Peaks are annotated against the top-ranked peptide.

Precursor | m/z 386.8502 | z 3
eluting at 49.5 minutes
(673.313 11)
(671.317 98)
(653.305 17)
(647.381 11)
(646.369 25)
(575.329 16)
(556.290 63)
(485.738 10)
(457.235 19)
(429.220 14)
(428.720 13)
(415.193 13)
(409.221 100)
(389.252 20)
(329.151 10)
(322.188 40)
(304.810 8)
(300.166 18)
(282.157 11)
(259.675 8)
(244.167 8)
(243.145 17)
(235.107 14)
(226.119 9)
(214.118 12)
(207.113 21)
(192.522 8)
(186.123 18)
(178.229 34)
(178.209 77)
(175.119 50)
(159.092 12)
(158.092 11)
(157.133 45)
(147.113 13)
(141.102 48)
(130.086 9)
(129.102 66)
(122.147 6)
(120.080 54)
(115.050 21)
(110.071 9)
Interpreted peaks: y1 +R = 175.12, y2 +F = 322.19, y3 +S = 409.22, y4 +F = 556.29, y5 +D = 671.32, y6^2 +K[+114.0429] = 457.24, y7^2 +G = 485.74, y1-NH3 = 158.09, y5-H2O = 653.31, int GG = 115.05, int FS-CO = 207.11, int FS = 235.11, int GK[+114.0429] = 300.17, int GK[+114.0429]D = 415.19, Imm-F = 120.08
Candidate: MGGK[+114.0429]DFSFR
Match probability: 0.99
Mods: a diglycine remnant of ubiquitin on K4
Chemical formula: C50H75N15O15S
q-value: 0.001
Observed mass: 1157.529 Da

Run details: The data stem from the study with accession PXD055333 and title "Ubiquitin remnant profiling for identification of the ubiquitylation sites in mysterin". Biological source: Homo sapiens. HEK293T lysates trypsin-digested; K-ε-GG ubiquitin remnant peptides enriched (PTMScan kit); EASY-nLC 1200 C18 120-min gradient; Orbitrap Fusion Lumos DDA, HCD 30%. Proteolytic enzyme: trypsin. Measured on Orbitrap Fusion Lumos (HCD).